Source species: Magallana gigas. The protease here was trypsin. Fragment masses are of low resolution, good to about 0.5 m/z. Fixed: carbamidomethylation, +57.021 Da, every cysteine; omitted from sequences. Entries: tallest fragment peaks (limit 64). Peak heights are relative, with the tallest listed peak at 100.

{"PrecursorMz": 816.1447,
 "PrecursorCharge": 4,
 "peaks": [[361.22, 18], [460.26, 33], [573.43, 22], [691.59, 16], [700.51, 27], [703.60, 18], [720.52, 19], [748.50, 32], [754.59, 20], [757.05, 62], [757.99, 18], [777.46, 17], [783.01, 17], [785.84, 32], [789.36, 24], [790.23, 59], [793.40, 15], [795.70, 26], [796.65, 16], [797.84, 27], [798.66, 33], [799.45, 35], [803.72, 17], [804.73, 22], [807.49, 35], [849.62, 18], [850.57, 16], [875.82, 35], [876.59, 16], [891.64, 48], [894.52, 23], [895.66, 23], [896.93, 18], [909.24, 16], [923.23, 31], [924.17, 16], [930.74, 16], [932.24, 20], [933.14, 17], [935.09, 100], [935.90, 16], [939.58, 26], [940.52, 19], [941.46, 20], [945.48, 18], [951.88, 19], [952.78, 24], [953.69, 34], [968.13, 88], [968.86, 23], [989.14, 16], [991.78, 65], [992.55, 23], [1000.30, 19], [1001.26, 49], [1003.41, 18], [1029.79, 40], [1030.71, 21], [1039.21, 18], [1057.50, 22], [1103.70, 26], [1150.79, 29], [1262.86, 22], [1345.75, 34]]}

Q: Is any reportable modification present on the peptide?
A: No modifications to list.

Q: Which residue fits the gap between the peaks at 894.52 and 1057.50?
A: The gap amounts to 162.98; the matching residue is tyrosine (Y) at residue mass 163.06.

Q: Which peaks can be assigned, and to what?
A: 361.22 y3 +ADR; 460.26 y4 +V; 573.43 y5 +L; 720.52 y6 +F; 807.49 y7 +S; 894.52 y8 +S; 1057.50 y9 +Y; 783.01 y14^2+; 875.82 y16^2+ +GQ; 932.24 y17^2+ +I; 953.69 b9; 700.51 b13^2+; 757.05 b14^2+ +I; 785.84 b15^2+ +G; 849.62 b16^2+ +Q; 923.23 b17^2+ +F; 951.88 b18^2+ +G; 1001.26 b19^2+ +V; 1029.79 b20^2+ +G; 1262.86 b24-H2O^2+

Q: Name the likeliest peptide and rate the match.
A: LGEAHSQTEMSDLIGQFGVGFYSSFLVADR
Assignment confidence: 0.99
Other contenders: none

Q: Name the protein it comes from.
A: Endoplasmin (CGI_10025730, K1QX26), residues 463 to 492 (not unique: other genes encoding it, 2).